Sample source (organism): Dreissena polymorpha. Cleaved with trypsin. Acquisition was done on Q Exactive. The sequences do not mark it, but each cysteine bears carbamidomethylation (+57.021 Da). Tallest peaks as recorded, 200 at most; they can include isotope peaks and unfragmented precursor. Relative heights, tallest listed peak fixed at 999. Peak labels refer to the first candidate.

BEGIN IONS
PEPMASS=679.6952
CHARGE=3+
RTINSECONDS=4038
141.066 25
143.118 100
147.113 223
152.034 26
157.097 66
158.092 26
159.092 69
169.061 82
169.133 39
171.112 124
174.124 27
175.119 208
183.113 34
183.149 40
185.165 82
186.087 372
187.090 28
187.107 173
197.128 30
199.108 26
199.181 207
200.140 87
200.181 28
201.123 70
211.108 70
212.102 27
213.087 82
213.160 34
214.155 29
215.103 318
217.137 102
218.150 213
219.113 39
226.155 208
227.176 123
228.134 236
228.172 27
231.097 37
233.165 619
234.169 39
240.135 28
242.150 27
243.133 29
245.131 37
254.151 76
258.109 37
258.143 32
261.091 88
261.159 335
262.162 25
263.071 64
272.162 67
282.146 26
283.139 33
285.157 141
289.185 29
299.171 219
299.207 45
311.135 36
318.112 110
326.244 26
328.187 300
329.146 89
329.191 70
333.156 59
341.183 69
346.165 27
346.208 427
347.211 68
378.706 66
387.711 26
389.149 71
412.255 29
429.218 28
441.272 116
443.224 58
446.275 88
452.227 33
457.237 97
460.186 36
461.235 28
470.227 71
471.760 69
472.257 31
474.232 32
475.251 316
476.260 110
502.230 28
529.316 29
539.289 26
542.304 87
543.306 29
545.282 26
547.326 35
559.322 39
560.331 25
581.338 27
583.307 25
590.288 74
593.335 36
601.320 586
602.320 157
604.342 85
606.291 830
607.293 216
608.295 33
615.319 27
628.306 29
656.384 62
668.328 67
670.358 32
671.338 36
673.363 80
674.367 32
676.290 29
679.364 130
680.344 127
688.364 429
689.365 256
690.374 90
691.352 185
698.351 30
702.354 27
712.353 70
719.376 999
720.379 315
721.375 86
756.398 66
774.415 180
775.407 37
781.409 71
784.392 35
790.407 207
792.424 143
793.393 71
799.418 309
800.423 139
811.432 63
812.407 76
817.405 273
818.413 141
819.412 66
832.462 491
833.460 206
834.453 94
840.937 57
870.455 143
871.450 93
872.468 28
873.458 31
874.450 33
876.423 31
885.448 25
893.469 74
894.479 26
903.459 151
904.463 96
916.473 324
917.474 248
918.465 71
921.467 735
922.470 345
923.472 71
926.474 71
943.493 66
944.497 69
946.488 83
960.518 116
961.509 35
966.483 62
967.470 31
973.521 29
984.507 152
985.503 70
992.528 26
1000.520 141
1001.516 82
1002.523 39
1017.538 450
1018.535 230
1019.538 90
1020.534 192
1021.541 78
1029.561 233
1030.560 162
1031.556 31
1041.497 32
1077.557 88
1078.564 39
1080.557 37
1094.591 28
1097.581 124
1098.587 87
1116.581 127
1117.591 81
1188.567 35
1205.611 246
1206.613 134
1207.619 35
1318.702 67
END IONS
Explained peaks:
y1 +K: 147.113
y2 +A: 218.150
y3 +A: 289.185
y4 +G: 346.208
y5 +E: 475.251
y6 +M: 606.291
y7 +I: 719.376
y8 +L: 832.462
y9 +Q: 960.518
y10 +G: 1017.538
b2 +KV: 228.172
b3 +A: 299.207
b4 +F: 446.275
b5 +T: 547.326
b6 +G: 604.342
b8 +ST: 792.424
b9 +E: 921.467
b9++: 461.235
b10 +V: 1020.534
b11 +G: 1077.557
b12 +Q: 1205.611
b13 +L: 1318.702
y2-H2O: 200.140
y2-NH3: 201.123
y3-NH3: 272.162
y5-H2O: 457.237
y7-NH3: 702.354
y9-NH3: 943.493
y9-H2O++: 471.760
y10-NH3: 1000.520
b5-H2O: 529.316
b7-H2O: 673.363
b8-H2O: 774.415
b8-H2O++: 387.711
b9-H2O: 903.459
a9: 893.469
VA-CO internal: 143.118
VG internal: 157.097
GQ-CO internal: 158.092
VA internal: 171.112
GQ internal: 186.087
LI-CO internal: 199.181
TE-H2O internal: 213.087
QL-CO internal: 214.155
IM-CO internal: 217.137
AF internal: 219.113
LI internal: 227.176
TE internal: 231.097
QL internal: 242.150
IM internal: 245.131
EGA internal: 258.109
ME internal: 261.091
VGQ internal: 285.157
GQL internal: 299.171
MEG internal: 318.112
EGAA internal: 329.146
MEGA internal: 389.149
GQLI internal: 412.255
GQ internal 13C: 187.090
y4 13C: 347.211
y9-H2O++ 13C: 472.257
y6 13C: 607.293
y6 13C2: 608.295
b7-H2O 13C: 674.367
y7 13C: 720.379
y7 13C2: 721.375
y8 13C: 833.460
a9 13C: 894.479
b9-H2O 13C: 904.463
b9 13C: 922.470
b9 13C2: 923.472
y9-NH3 13C: 944.497
y10-NH3 13C: 1001.516
y10-NH3 13C2: 1002.523
y10 13C: 1018.535
y10 13C2: 1019.538
b10 13C: 1021.541
b11 13C: 1078.564
b12 13C: 1206.613
b12 13C2: 1207.619
Best candidate: KVAFTGSTEVGQLIMEGAAK
Probability correct: 0.99
Molecular formula: C89H149N23O29S | Monoisotopic mass: 2036.0612 Da | Matched intensity: 51% | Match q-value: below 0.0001 | Protein: Omega-crystallin (DPMN_143512, A0A9D4GGH5) | Protein positions: 236-255 | Measured neutral mass: 2036.064 Da
Probably co-isolated: FILNAPTPKDEL, 2+, precursor 679.37. Ions: b2 261.159, b5 559.322, y5 601.320, y7 799.418, y8 870.455, y10 1097.581